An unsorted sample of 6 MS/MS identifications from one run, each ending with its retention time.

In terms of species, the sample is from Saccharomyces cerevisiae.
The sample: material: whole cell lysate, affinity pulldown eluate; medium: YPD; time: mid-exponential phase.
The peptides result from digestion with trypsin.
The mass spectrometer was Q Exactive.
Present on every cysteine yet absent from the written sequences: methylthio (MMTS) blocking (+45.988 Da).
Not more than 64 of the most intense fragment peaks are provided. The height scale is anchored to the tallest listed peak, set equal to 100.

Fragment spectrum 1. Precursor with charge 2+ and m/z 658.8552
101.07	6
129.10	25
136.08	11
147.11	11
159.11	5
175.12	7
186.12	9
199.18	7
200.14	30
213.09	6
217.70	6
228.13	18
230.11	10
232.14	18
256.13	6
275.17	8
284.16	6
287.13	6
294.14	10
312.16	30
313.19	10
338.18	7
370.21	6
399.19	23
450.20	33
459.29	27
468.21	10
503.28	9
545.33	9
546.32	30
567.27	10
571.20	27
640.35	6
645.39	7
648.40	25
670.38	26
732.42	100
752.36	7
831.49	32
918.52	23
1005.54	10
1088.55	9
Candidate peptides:
1) (-17.03)-QSISSVSVSPSKK (secure, 99%)
What each peak is: 101.07: Q immonium, 129.10: y1-H2O, 147.11: y1, 284.16: a3, 294.14: b3-H2O, 312.16: b3, 313.19: int. PSK, 399.19: b4, 459.29: y4, 468.21: b5-H2O, 503.28: y10^2, 546.32: y5, 567.27: b6-H2O, 645.39: y6, 732.42: y7, 831.49: y8, 918.52: y9, 1005.54: y10
tR = 65.1 min

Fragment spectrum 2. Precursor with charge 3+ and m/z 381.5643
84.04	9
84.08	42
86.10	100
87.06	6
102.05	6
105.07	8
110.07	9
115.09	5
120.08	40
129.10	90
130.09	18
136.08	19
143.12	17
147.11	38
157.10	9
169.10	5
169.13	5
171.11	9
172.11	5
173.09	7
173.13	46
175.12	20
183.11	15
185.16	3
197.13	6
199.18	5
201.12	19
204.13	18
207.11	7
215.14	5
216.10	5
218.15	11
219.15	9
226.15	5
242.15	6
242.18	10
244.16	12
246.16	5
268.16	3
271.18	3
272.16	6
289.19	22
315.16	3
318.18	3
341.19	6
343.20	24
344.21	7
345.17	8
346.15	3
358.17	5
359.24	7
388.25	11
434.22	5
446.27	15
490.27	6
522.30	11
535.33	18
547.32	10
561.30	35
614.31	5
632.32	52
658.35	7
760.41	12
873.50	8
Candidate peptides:
1) VGIIKPTTEGK (secure, 99%)
What each peak is: 84.04: E-H2O immonium, 84.08: K-NH3 immonium, 86.10: L/I immonium, 102.05: E immonium, 129.10: a2, 130.09: y1-NH3, 143.12: int. GI-CO, 147.11: y1, 157.10: b2, 171.11: int. GI, 204.13: y2, 226.15: int. KP, 242.18: a3, 315.16: y3-H2O, 434.22: y4, 490.27: b10-NH3^2, 522.30: y10^2, 614.31: y6-H2O, 632.32: y6, 760.41: y7, 873.50: y8
tR = 48.4 min

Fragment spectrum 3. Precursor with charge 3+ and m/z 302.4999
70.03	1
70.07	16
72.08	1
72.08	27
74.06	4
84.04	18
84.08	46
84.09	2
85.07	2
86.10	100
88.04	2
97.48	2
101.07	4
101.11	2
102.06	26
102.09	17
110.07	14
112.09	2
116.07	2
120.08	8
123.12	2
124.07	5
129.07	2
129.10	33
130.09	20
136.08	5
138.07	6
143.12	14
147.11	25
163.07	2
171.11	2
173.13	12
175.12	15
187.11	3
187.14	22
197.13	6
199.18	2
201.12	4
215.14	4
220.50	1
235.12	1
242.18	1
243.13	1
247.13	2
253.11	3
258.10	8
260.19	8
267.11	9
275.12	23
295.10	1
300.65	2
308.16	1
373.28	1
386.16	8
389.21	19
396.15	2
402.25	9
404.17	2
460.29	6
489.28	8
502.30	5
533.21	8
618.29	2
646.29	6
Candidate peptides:
1) HHEELLK (secure, 99%)
What each peak is: 74.06: y1^2, 84.04: E-H2O immonium, 84.08: K-NH3 immonium, 86.10: L/I immonium, 101.11: K immonium, 102.06: E immonium, 110.07: H immonium, 129.10: y1-H2O, 130.09: y1-NH3, 138.07: b2^2, 147.11: y1, 187.14: y3^2, 215.14: int. EL-CO, 242.18: y2-H2O, 243.13: int. EL, 247.13: a2, 260.19: y2, 267.11: b4^2, 275.12: b2, 373.28: y3, 386.16: b3-H2O, 396.15: int. HEE, 404.17: b3, 533.21: b4, 646.29: b5
tR = 27.8 min

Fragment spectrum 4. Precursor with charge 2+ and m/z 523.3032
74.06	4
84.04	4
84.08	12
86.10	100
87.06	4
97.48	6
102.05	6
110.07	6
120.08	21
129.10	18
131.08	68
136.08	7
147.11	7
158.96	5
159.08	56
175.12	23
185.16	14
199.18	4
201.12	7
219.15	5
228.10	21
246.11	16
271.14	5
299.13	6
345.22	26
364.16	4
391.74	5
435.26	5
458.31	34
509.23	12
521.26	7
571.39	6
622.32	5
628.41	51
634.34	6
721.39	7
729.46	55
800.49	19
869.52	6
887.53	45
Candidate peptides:
1) SASATGILGLR (secure, 99%)
What each peak is: 74.06: T immonium, 86.10: L/I immonium, 131.08: a2, 159.08: b2, 175.12: y1, 228.10: b3-H2O, 246.11: b3, 299.13: b4-H2O, 345.22: y3, 391.74: y8-H2O^2, 435.26: y9-H2O^2, 458.31: y4, 571.39: y5, 628.41: y6, 729.46: y7, 800.49: y8, 869.52: y9-H2O, 887.53: y9
tR = 98.9 min

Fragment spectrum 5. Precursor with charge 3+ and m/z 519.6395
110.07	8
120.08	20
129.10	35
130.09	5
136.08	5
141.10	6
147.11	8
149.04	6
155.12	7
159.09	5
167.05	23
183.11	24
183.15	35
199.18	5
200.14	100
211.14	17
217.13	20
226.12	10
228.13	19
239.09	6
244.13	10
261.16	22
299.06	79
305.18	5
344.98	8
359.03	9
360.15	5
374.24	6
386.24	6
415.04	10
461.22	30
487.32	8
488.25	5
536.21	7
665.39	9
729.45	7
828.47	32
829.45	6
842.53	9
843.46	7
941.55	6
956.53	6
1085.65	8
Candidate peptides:
1) NLPFDKIEILLNK (secure, 99%)
What each peak is: 120.08: F immonium, 129.10: y1-H2O, 130.09: y1-NH3, 147.11: y1, 200.14: a2, 228.13: b2, 244.13: y2-NH3, 261.16: y2, 360.15: int. PFD, 374.24: y3, 487.32: y4, 488.25: int. PFDK, 665.39: y11^2, 729.45: y6, 828.47: b7, 842.53: y7, 1085.65: y9
tR = 150.9 min

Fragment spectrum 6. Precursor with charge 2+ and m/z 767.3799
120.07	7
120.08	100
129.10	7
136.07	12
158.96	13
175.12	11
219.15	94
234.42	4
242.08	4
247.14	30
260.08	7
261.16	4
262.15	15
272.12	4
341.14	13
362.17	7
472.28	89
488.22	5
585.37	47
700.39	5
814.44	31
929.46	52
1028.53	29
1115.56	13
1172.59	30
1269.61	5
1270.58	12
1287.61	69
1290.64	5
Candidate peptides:
1) FVDGSVDNDLPISR (secure, 99%)
What each peak is: 120.08: F immonium, 175.12: y1, 219.15: a2, 242.08: int. DGS-H2O, 247.14: b2, 260.08: int. DGS, 262.15: y2, 272.12: int. VDG, 362.17: b3, 472.28: y4, 488.22: b5-H2O, 585.37: y5, 700.39: y6, 814.44: y7, 929.46: y8, 1028.53: y9, 1115.56: y10, 1172.59: y11, 1269.61: y12-H2O, 1270.58: y12-NH3, 1287.61: y12
tR = 98.4 min